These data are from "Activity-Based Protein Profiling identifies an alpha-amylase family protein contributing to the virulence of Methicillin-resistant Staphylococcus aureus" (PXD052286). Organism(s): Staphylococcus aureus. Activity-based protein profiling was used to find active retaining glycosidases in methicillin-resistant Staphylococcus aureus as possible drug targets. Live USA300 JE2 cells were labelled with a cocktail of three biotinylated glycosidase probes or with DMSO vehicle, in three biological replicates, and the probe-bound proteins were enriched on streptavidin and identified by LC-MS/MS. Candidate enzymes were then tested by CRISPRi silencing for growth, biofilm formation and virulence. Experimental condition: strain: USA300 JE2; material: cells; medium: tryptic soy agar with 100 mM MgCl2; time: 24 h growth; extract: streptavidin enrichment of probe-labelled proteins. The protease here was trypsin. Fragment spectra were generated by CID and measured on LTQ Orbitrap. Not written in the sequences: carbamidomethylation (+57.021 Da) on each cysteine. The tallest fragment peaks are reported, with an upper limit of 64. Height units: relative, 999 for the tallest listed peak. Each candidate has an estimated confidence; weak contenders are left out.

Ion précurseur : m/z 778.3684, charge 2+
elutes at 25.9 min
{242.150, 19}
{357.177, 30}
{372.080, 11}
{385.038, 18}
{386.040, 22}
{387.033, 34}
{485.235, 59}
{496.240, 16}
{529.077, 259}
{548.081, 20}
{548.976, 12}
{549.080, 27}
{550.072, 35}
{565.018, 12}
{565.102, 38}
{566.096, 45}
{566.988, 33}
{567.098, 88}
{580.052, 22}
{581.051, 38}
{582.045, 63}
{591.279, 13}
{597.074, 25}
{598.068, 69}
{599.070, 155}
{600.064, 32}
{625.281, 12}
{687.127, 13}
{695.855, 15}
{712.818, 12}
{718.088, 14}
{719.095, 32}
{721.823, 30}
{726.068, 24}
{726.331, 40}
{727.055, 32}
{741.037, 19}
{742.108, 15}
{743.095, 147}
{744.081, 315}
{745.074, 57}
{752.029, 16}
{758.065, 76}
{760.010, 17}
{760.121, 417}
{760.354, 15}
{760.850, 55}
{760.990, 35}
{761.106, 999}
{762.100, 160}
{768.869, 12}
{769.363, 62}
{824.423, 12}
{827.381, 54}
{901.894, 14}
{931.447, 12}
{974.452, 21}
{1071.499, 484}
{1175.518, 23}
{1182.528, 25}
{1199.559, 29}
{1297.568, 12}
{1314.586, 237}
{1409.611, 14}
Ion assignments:
  496.240 y4
  625.281 y5 +E
  726.331 y6 +T
  827.381 y7 +T
  974.452 y8 +F
  1071.499 y9 +P
  1199.559 y10 +Q
  1314.586 y11 +D
  721.823 y12++ +Q
  242.150 b2 +IQ
  357.177 b3 +D
  485.235 b4 +Q
  931.447 b8
  1175.518 b10 +ED
  1409.611 b12 +YA
  1182.528 y10-NH3
  591.279 y10-H2O++
  1297.568 y11-NH3
  712.818 y12-H2O++
  769.363 p-H2O++
Sequences that fit:
1. IQDQPFTTEDYAK	99%
Modifications: none | Molecular formula: C69H102N16O25 | Precursor mass error: +1.3 ppm | Backbone bonds with an ion: 11 of 12 | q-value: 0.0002 | From protein: 4,4'-diaponeurosporene oxygenase (crtP, Q99R73) | Position in protein: 381-393 | Species: Staphylococcus aureus | Cleavage: one end was not made by the enzyme